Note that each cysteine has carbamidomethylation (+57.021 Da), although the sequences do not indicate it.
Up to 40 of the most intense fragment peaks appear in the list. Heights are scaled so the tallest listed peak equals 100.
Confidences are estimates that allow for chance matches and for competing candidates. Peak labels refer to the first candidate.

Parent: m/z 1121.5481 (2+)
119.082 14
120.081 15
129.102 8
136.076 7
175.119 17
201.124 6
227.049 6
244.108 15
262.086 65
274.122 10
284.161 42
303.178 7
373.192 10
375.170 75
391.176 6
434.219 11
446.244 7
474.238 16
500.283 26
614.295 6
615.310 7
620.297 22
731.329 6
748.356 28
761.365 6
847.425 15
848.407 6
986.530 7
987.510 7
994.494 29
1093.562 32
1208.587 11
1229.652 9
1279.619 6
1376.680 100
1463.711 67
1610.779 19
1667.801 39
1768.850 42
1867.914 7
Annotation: 175.119 (y1) | 303.178 (y2) | 434.219 (y3) | 620.297 (y4) | 748.356 (y5) | 847.425 (y6) | 994.494 (y7) | 1093.562 (y8) | 1208.587 (y9) | 1279.619 (y10) | 1376.680 (y11) | 1463.711 (y12) | 1610.779 (y13) | 1667.801 (y14) | 1768.850 (y15) | 1867.914 (y16) | 262.086 (b2) | 375.170 (b3) | 474.238 (b4) | 731.329 (y5-17) | 614.295 (b6-18) | 761.365 (b7-18) | 446.244 (a4) | 201.124 (int(VT)) | 274.122 (int(CL)) | 373.192 (int(CLV)) | 120.081 (immonium F)
Candidate: TCLVTGFSPADVFVQWMQR
Assignment confidence: very high
Mods: only the fixed ones
Molecular formula: C101H152N26O28S2
Monoisotopic mass: 2241.0711 Da
Precursor error: +4.7 ppm

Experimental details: Source organism: Homo sapiens. Recorded for this sample: material: stimulated saliva; extract: LysC and trypsin digest; method: nano-LC C18 reversed phase, Q Exactive HF, top12 DDA HCD. MS/MS fragmentation: HCD.